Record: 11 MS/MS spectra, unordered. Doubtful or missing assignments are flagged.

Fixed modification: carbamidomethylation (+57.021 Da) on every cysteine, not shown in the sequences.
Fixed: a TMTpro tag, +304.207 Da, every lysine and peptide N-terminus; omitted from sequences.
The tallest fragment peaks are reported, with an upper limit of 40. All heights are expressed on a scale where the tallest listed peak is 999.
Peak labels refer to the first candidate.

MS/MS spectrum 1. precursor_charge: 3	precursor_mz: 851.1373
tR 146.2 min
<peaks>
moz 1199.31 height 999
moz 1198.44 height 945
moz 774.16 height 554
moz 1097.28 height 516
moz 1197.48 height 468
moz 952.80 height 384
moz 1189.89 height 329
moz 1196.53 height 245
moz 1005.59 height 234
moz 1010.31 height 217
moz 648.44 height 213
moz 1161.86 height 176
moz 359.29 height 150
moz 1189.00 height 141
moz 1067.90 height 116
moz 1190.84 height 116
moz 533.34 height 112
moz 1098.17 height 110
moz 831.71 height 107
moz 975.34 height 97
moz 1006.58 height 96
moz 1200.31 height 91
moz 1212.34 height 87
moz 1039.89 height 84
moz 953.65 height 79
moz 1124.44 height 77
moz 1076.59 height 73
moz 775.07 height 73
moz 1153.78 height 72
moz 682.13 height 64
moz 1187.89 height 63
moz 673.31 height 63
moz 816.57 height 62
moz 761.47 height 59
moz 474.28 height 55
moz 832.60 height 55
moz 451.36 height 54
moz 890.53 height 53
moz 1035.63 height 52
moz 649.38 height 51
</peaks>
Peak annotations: 359.29 y3 | 474.28 y4 | 1035.63 y6 | 682.13 y9++ | 774.16 y11++ | 831.71 y12++ | 952.80 y14++ | 1010.31 y15++ | 1067.90 y16++ | 533.34 b2 | 648.44 b3 | 761.47 b4 | 890.53 b5 | 1005.59 b6 | 1076.59 b7 | 975.34 b12++ | 1039.89 b13++ | 1097.28 b14++ | 1153.78 b15++ | 1189.00 b16++ | 649.38 b3 M+1 | 1006.58 b6 M+1
First choice: LN[+0.9840]DLEDALQQAKEDLAR - 98%
Mods: deamidation on N2
Elemental formula: C97[13C]14H185N25[15N]4O38
Explained intensity: 46%
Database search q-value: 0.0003
From protein: Keratin, type II cytoskeletal 1 (KRT1, P04264)

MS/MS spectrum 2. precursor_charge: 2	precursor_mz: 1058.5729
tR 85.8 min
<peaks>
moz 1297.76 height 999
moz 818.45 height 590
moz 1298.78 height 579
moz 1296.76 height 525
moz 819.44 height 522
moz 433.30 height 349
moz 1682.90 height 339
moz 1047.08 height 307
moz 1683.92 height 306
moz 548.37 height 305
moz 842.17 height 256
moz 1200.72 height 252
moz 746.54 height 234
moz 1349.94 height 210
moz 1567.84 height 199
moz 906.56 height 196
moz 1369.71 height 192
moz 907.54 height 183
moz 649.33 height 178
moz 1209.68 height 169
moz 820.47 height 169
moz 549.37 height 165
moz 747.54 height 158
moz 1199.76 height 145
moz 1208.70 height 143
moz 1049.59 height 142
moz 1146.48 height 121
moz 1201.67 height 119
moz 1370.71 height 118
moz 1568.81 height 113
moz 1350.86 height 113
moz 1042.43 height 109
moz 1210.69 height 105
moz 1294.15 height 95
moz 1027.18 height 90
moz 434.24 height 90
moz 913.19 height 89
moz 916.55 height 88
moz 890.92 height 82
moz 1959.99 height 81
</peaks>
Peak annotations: 548.37 y2 | 746.54 y4 | 906.56 y5 | 1199.76 y8 | 1296.76 y9 | 1682.90 y12 | 842.17 y12++ | 433.30 b1 | 916.55 b5 | 1209.68 b8 | 1369.71 b9 | 1567.84 b11 | 649.33 y3 or y9++ | 434.24 b1 M+1 | 1210.69 b8 M+1 | 1370.71 b9 M+1 | 1683.92 y12 M+1
First choice: QPCQ[+0.9840]PPPVCPTPK picked at isotope +1 - 90%
Mods: deamidation on Q4
Elemental formula: C81[13C]14H153N19[15N]4O26S2
Explained intensity: 41%

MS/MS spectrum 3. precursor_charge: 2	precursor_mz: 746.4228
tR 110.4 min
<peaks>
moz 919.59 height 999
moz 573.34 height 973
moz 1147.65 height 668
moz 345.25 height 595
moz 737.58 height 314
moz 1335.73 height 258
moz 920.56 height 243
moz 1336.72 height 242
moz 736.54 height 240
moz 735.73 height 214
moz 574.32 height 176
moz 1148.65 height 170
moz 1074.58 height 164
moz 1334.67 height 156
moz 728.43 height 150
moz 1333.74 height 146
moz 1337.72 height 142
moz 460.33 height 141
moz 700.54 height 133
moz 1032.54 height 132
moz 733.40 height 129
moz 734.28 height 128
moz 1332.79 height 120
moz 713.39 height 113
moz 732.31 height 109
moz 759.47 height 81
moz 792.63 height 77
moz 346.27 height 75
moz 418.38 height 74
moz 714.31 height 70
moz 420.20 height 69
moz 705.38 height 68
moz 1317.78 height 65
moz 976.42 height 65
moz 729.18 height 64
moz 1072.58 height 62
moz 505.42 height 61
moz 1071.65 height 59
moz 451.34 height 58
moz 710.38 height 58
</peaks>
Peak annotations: 345.25 y3 | 460.33 y4 | 573.34 y5 | 759.47 y7 | 1074.58 y10 | 418.38 b1 | 505.42 b2 | 733.40 b4 | 919.59 b6 | 1032.54 b7 | 1147.65 b8 | 1317.78 b10 | 705.38 a4 | 737.58 p-H2O++ | 574.32 y5 M+1 | 920.56 b6 M+1 | 1148.65 b8 M+1
First choice: LSVEADIN[+0.9840]GLR - 99%
Mods: deamidation on N8
Elemental formula: C58[13C]7H111N15[15N]2O22
Explained intensity: 64%
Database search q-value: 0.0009
From protein: Keratin, type I cytoskeletal 17 (KRT17, Q04695)

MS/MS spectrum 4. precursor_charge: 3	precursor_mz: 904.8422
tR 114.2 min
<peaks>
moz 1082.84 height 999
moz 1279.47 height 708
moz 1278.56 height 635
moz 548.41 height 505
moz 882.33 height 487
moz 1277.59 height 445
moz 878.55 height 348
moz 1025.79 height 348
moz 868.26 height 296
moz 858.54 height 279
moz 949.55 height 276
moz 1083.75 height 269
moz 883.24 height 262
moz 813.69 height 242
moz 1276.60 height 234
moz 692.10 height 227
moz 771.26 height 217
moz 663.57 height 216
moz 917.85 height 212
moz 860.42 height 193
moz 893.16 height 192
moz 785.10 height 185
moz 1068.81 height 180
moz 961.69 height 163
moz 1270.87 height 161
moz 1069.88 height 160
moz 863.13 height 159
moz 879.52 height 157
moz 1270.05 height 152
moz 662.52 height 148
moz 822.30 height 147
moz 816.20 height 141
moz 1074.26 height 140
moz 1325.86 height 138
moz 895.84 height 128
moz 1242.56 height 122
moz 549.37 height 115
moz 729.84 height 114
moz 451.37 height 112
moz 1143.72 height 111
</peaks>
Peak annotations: 451.37 y1 | 548.41 y2 | 662.52 y3 | 878.55 y5 | 949.55 y6 | 1143.72 y8 | 729.84 y11++ | 822.30 y12++ | 1068.81 b7 | 1325.86 b9 | 663.57 b9++ | 692.10 b10++ | 785.10 b11++ | 882.33 b13++ | 917.85 b14++ | 1025.79 b16++ | 1082.84 b17++ | 863.13 y13-H2O++ | 813.69 b12++ or y12-H2O++ | 549.37 y2 M+1 | 879.52 y5 M+1
First choice: RIPVQAVWAGWGHASENPK picked at isotope +1 - 95%
Mods: only the fixed ones
Elemental formula: C112[13C]14H193N31[15N]4O31
Explained intensity: 53%
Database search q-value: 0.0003

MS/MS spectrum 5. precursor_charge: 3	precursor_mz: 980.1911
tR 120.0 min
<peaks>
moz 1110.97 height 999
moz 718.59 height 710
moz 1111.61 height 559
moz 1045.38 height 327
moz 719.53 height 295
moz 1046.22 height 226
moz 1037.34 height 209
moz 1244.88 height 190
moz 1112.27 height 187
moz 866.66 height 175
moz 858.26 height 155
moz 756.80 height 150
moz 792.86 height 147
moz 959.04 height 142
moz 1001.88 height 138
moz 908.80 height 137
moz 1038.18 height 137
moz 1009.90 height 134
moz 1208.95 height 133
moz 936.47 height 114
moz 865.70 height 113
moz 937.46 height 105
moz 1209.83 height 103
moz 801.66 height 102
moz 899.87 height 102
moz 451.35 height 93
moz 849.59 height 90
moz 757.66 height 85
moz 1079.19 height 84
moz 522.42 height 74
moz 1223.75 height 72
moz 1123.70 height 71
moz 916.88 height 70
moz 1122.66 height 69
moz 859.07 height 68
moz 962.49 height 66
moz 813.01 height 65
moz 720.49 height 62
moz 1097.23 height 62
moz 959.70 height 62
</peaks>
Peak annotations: 451.35 y1 | 522.42 y2 | 718.59 y4 | 865.70 y5 | 936.47 y6 | 1122.66 y8 | 1223.75 y9 | 801.66 b12++ | 858.26 b13++ | 908.80 b14++ | 1001.88 b16++ | 1037.34 b17++ | 1110.97 b18++ | 1208.95 b20++ | 719.53 y4 M+1
First choice: VIEGHSMVDESLITGEAM[+15.9949]PVAK picked at isotope +1 - 90%
Mods: oxidation on M18
Elemental formula: C115[13C]14H215N27[15N]4O41S2
Explained intensity: 50%
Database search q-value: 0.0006
From protein: Copper-transporting ATPase 1 (ATP7A, Q04656)

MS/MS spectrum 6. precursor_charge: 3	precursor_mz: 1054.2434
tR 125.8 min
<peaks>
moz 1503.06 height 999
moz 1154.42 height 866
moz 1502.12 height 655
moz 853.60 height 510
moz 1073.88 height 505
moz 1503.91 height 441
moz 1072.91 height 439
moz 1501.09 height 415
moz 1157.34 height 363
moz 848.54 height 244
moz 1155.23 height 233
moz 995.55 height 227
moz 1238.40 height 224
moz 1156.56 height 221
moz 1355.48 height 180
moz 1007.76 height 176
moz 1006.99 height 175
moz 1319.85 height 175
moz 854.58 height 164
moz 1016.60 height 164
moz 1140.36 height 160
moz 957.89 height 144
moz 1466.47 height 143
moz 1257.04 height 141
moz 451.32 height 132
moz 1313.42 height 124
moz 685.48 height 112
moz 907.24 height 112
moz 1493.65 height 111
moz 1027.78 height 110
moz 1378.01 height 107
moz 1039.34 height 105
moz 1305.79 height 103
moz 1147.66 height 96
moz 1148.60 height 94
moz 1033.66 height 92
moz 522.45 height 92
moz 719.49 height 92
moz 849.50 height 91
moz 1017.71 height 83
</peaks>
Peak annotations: 451.32 y1 | 522.45 y2 | 685.48 y3 | 853.60 y5 | 1016.60 y6 | 1147.66 y7 | 1156.56 y18++ | 1257.04 y20++ | 1313.42 y21++ | 1378.01 y22++ | 719.49 b4 | 848.54 b5 | 907.24 b14++ | 957.89 b15++ | 1072.91 b17++ | 1154.42 b18++ | 1238.40 b20++ | 1319.85 b21++ | 1355.48 b22++ | 1006.99 b16++ or y15-H2O++ | 849.50 b5 M+1 | 854.58 y5 M+1 | 1017.71 y6 M+1
First choice: TELAEPIAIRPTSETVMYPAYAK picked at isotope +1 - 80%

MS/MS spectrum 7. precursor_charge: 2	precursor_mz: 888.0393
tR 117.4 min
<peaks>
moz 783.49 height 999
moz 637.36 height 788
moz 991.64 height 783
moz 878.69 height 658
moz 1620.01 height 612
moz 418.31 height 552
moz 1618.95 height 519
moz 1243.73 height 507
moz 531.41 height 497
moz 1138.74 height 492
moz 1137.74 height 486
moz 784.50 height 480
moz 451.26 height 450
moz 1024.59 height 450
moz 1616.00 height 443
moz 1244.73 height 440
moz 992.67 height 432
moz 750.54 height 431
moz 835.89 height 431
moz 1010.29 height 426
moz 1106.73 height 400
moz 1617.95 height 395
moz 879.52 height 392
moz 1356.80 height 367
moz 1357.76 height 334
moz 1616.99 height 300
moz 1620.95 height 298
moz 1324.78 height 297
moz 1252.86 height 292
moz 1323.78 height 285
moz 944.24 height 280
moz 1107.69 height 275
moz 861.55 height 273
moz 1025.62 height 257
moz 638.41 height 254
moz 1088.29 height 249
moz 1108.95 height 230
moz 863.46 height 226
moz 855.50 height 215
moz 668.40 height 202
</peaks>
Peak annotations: 451.26 y1 | 637.36 y3 | 750.54 y4 | 991.64 y6 | 1106.73 y7 | 1243.73 y8 | 1356.80 y9 | 418.31 b1 | 531.41 b2 | 668.40 b3 | 783.49 b4 | 1024.59 b6 | 1137.74 b7 | 1323.78 b9 | 861.55 y5-NH3 | 638.41 y3 M+1 | 784.50 b4 M+1 | 992.67 y6 M+1 | 1025.62 b6 M+1 | 1107.69 y7 M+1 | 1244.73 y8 M+1 | 1324.78 b9 M+1 | 1357.76 y9 M+1
First choice: LLHDLQIGEK picked at isotope +1 - 95%
Mods: only the fixed ones
Elemental formula: C68[13C]14H138N16[15N]4O22
Explained intensity: 61%
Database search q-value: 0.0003
From protein: RNA-binding protein 25 (RBM25, P49756)

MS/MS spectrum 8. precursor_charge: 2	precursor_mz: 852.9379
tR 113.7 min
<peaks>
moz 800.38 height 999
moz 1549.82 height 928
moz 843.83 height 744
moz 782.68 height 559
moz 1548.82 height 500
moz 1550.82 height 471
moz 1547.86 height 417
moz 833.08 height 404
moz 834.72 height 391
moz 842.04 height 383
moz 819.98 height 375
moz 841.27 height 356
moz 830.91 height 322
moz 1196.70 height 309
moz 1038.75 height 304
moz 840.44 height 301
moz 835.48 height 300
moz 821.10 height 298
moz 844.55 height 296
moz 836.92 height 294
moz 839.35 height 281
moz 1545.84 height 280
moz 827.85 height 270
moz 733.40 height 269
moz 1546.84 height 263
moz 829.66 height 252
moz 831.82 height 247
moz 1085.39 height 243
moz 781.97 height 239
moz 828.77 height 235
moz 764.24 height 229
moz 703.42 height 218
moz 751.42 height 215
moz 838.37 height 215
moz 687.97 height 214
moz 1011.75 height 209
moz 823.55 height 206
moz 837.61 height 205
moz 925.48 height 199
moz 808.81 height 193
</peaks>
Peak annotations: 751.42 y9 | 1038.75 y12 | 1196.70 y14 | 1011.75 b8 | 733.40 y9-H2O | 823.55 b6-H2O | 843.83 p-H2O++
First choice: GFSASSLGGGFGGGSR - 70%

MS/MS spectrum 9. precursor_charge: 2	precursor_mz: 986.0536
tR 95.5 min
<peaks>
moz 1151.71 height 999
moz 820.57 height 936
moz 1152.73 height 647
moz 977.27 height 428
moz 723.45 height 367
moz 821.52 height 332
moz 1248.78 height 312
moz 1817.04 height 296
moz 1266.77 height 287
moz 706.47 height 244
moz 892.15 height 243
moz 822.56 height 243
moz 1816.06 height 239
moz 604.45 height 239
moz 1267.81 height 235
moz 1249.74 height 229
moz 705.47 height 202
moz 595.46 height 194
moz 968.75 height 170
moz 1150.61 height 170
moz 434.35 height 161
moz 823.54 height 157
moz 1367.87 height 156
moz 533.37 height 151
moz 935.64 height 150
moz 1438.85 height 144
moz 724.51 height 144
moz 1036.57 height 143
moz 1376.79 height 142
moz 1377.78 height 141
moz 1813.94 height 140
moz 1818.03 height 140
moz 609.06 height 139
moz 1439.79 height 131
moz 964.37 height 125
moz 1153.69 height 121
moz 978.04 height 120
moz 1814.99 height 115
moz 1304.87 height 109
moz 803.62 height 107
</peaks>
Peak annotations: 595.46 y3 | 723.45 y4 | 822.56 y5 | 935.64 y6 | 1151.71 y8 | 1266.77 y9 | 1367.87 y10 | 1438.85 y11 | 434.35 b1 | 533.37 b2 | 604.45 b3 | 705.47 b4 | 820.57 b5 | 1036.57 b7 | 1248.78 b9 | 1376.79 b10 | 706.47 y4-NH3 | 803.62 b5-NH3 | 977.27 p-H2O++ | 724.51 y4 M+1 | 821.52 b5 M+1 | 823.54 y5 M+1 | 1152.73 y8 M+1 | 1267.81 y9 M+1 | 1377.78 b10 M+1 | 1439.79 y11 M+1
First choice: EVATN[+0.9840]SELVQSGK - 99%
Mods: deamidation on N5
Elemental formula: C72[13C]14H145N17[15N]4O30
Explained intensity: 76%
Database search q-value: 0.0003

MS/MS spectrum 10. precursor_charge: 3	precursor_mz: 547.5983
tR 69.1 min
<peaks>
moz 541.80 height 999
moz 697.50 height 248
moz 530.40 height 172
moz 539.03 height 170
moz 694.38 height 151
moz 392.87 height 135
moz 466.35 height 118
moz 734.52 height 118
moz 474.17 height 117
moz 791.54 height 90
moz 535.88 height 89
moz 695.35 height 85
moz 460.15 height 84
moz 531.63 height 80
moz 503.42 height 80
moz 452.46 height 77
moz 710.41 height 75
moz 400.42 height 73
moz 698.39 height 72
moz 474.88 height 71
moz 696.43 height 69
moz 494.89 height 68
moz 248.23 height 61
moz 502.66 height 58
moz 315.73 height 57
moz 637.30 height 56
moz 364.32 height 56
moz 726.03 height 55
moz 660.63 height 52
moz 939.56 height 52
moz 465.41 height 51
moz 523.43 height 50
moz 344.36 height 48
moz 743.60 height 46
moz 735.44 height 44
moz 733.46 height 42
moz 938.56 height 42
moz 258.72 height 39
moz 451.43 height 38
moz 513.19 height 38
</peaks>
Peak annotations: 466.35 y4 | 523.43 y5 | 637.30 y7 | 694.38 y8 | 474.17 b8++ | 502.66 b9++ | 541.80 p-H2O+++ | 695.35 y8 M+1
First choice: H[+15.9949]GGGGGGFGGGGFGSR - 60%

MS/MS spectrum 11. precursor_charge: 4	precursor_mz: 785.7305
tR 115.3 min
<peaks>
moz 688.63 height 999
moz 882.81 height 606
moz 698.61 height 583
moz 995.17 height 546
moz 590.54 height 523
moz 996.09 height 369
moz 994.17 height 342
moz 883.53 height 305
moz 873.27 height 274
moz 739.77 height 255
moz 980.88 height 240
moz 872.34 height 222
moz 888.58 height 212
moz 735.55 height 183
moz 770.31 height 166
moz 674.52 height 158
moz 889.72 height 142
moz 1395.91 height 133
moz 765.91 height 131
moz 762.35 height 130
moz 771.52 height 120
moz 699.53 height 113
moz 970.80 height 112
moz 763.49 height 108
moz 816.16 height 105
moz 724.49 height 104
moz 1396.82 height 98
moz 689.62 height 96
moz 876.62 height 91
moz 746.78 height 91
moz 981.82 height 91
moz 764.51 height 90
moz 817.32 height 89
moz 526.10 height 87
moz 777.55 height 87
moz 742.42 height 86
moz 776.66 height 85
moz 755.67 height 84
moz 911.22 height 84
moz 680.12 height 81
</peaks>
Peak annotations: 888.58 y5 | 1395.91 y10 | 698.61 y10++ | 882.81 y14++ | 980.88 y16++ | 526.10 b4++ | 688.63 b7++ | 816.16 b10++ | 872.34 b11++ | 590.54 b5++ or a3 | 889.72 y5 M+1 | 1396.82 y10 M+1
First choice: ALEKEPVPSALPPSLIPPSKR picked at isotope +1 - 85%
Mods: only the fixed ones
Elemental formula: C126[13C]21H247N29[15N]6O38
Explained intensity: 47%
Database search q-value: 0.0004
From protein: Epidermal growth factor receptor substrate 15-like 1 (EPS15L1, Q9UBC2)

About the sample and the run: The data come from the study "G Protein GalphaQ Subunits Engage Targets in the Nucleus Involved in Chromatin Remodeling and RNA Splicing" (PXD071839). Biological source: Homo sapiens. Peptides were generated by digestion with trypsin. Run on Orbitrap Fusion, fragmented with CID. Fragment m/z values are accurate only to about 0.5.